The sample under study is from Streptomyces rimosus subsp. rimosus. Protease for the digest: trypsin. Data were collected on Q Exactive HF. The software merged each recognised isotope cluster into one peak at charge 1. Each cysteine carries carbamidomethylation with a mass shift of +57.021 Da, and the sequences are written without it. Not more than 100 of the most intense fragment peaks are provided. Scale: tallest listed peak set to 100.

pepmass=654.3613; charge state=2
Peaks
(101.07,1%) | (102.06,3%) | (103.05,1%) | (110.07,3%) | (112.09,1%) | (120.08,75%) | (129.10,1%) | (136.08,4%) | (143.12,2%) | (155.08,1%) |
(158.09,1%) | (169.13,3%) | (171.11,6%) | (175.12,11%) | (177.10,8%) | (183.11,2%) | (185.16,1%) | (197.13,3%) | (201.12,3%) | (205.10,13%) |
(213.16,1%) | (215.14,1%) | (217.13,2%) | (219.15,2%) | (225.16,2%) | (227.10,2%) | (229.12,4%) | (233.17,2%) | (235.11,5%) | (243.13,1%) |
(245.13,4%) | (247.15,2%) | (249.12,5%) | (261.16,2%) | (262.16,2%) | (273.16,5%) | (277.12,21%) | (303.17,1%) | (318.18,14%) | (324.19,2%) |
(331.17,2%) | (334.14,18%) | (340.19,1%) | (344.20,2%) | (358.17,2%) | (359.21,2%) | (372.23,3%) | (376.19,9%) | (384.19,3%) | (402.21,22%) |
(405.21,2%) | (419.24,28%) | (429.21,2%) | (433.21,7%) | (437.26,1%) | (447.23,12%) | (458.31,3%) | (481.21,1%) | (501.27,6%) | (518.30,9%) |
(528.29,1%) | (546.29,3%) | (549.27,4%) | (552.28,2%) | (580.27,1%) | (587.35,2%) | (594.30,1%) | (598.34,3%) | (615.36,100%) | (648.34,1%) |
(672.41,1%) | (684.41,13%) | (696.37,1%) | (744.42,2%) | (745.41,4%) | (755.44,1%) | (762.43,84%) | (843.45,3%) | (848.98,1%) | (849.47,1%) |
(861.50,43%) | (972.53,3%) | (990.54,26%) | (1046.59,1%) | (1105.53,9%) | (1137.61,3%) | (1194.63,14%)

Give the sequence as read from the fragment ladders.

Converting the precursor at m/z 654.3613 (2+) to neutral mass gives 1306.708 Da.

y-ion series, C-terminus onward, starting at 19.018 (water plus a proton):
y1 175.12: +156.10 = R
y3 419.24: +244.12 = a gap that fits F + P, or L/I + M (order open)
y5 615.36: +196.12 = a gap that fits P + V (order open)
y6 762.43: +147.07 = F
y7 861.50: +99.07 = V
y8 990.54: +129.04 = E
y9 1137.61: +147.07 = F
y10 1194.63: +57.02 = G
From the end of the y ladder to the whole peptide (MH+): 113.09 = L/I

The b ladder begins at 1.007 (a proton) and is read from the N-terminus:
b2 171.11: +170.10 = a gap that fits A + V, or G + L/I (order open)
b3 318.18: +147.07 = F
b4 447.23: +129.05 = E
b5 546.29: +99.06 = V

What the steps support is LGFEVF[gap 196.12][gap 244.12]R; they leave the rest open. I and L are not distinguished.

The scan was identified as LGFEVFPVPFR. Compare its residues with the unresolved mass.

Gap 196.12 -> PV (196.121)
Gap 244.12 -> PF (244.121)
The whole peptide comes to 1306.707 Da, against 1306.708 measured.

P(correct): 0.99
Fragment annotation:
mz,ion
615.36,y5
762.43,y6
120.08,immonium F
861.50,y7
419.24,y3
990.54,y8
402.21,y3-NH3
277.12,FE internal
334.14,GFE internal
318.18,b3
1194.63,y10
205.10,GF internal
447.23,b4
175.12,y1
376.19,FEV internal
177.10,GF-CO internal
433.21,GFEV internal
171.11,b2
249.12,FE-CO internal
229.12,EV internal
745.41,y6-NH3
245.13,FP internal
972.53,y8-H2O
197.13,PV internal
1137.61,y9
598.34,y5-NH3
102.06,immonium E
546.29,b5
201.12,EV-CO internal
169.13,PV-CO internal
217.13,FP-CO internal
143.12,a2
247.15,VF internal
429.21,b4-H2O
358.17,FEV-H2O internal
344.20,VFP internal
219.15,VF-CO internal
528.29,b5-H2O
158.09,y1-NH3
112.09,immonium R-NH3